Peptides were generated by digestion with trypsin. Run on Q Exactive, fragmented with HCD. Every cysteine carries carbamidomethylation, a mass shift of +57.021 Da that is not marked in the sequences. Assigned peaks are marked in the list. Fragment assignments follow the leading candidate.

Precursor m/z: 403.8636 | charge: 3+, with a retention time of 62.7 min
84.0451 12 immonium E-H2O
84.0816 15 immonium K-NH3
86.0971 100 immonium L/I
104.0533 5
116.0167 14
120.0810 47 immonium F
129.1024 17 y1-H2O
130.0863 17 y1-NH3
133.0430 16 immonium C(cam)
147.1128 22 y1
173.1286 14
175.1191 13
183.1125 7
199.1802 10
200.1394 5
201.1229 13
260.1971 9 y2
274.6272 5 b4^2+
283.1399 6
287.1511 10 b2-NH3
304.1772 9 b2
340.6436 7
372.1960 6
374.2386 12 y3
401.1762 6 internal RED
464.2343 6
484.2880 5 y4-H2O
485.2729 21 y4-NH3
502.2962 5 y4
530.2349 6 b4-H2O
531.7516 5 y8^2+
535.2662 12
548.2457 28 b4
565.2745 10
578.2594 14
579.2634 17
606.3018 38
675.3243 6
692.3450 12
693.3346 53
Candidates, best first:
  FREDCQNLK [99%]
Modified residues: only the fixed ones
Molecular formula: C50H80N16O17S
Calculated mass: 1208.5608 Da
Error: +6.7 ppm
Backbone bonds with an ion: 7 of 8
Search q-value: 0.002
Specificity: one end was not made by the enzyme
Order taken from the database: E3-D4